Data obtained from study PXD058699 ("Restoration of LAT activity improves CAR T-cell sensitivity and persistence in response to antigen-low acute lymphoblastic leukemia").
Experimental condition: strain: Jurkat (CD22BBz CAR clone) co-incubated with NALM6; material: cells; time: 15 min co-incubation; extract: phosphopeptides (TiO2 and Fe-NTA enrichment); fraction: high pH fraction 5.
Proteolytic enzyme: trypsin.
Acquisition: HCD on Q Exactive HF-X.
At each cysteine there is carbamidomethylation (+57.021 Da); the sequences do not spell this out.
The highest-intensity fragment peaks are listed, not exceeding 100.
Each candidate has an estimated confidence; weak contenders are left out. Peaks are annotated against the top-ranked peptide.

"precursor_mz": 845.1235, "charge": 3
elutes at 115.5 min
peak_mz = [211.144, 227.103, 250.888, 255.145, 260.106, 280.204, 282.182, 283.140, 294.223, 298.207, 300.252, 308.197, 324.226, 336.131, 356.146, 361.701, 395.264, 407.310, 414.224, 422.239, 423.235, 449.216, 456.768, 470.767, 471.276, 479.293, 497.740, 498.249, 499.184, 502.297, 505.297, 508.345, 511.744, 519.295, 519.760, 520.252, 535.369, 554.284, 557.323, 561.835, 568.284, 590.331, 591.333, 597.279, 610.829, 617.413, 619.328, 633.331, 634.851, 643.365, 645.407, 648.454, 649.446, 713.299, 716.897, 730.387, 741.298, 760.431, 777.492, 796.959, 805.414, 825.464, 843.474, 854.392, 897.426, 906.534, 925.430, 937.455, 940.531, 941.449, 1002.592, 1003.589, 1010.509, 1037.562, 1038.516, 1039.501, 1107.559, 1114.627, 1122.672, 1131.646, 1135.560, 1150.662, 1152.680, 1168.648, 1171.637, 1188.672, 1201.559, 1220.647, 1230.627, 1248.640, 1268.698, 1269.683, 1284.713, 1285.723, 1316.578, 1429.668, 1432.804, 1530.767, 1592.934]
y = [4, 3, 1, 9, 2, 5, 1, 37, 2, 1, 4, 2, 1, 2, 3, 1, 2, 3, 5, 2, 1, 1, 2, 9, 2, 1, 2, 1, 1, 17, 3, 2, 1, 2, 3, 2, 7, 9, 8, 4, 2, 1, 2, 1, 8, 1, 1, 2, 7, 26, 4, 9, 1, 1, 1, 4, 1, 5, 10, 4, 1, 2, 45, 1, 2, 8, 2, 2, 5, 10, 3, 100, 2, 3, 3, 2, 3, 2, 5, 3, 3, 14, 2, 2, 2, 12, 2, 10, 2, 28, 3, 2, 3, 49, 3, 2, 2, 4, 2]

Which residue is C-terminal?
Residue: arginine (R).

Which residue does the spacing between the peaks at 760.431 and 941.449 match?
The peaks are 181.018 apart, matching threonine (T) with phosphorylation with residue mass 181.014.

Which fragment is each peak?
294.223: y2
407.310: y3
535.369: y4
648.454: y5
777.492: y6
906.534: y7
1003.589: y8
502.297: y8++
1131.646: y9
1188.672: y10
1285.723: y11
643.365: y11++
1592.934: y14
796.959: y14++
211.144: b2
324.226: b3
395.264: b4
508.345: b5
645.407: b6
760.431: b7
941.449: b8
1038.516: b9
519.760: b9++
1135.560: b10
568.284: b10++
1248.640: b11
1530.767: b14
1114.627: y9-NH3
557.323: y9-H2O++
1171.637: y10-NH3
1268.698: y11-NH3
634.851: y11-NH3++
843.474: b8-H3PO4
422.239: b8-H3PO4++
940.531: b9-H3PO4
470.767: b9-H3PO4++
1037.562: b10-H3PO4
519.295: b10-H3PO4++
1150.662: b11-H3PO4
1230.627: b11-H2O
1432.804: b14-H3PO4
716.897: b14-H3PO4++
805.414: b15-H2O++
617.413: a6
1010.509: a9
1107.559: a10
1220.647: a11
227.103: internal PE
282.182: internal PLA
283.140: internal PGQ
308.197: internal PPI
356.146: internal PEE
590.331: internal PPIPGQ

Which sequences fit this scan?
LPLALHDT(+79.97)PPIPGQPEEIQLLR(+6.02), probability 99%

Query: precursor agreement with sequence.
Theoretical m/z = 845.1222, thus error = +1.5 ppm.

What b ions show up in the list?
b2, b3, b4, b5, b6, b7, b8, b9, b10, b11 and b14.